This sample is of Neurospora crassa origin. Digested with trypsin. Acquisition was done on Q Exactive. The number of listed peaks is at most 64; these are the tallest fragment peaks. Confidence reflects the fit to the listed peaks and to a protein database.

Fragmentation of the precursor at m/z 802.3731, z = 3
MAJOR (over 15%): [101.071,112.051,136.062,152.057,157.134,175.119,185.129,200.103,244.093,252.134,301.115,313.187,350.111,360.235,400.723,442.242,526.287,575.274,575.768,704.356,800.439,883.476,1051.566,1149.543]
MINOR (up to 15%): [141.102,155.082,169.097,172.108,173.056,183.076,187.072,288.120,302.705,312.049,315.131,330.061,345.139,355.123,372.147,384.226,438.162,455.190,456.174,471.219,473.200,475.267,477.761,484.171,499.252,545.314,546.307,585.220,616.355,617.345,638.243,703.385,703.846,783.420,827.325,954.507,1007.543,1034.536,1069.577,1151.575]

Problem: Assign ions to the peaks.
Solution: [(175.119, "y1+ +R"), (360.235, "y3+ +GK"), (545.314, "y5+ +AN"), (616.355, "y6+ +A"), (703.385, "y7+ +S"), (800.439, "y8+ +P"), (400.723, "y8++"), (1149.543, "y11+ +PAT[Phospho]"), (575.274, "y11++"), (185.129, "b2+ +LA"), (313.187, "b3+ +Q"), (384.226, "b4+ +A"), (499.252, "b5+ +D"), (172.108, "y3-NH3++"), (783.420, "y8-NH3+"), (883.476, "y9-H3PO4+"), (442.242, "y9-H3PO4++"), (954.507, "y10-H3PO4+"), (477.761, "y10-H3PO4++"), (1051.566, "y11-H3PO4+"), (526.287, "y11-H3PO4++"), (157.134, "a2+"), (141.102, "internal PA-CO"), (169.097, "internal PA"), (173.056, "internal DG"), (187.072, "internal AD"), (200.103, "internal AQ"), (244.093, "internal DQ"), (288.120, "internal GET"), (301.115, "internal GDQ"), (315.131, "internal QAD"), (345.139, "internal TAGD"), (350.111, "internal PAT[Phospho]"), (101.071, "immonium Q")]

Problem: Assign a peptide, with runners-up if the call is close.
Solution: LAQADGETAGDQVPAT[Phospho]PSAANGKR (confidence 99%)

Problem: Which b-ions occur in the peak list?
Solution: b2, b3, b4 and b5.

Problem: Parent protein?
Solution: Histone acetyltransferase type B catalytic subunit (hat-1, Q7RYU8), residues 459 to 482.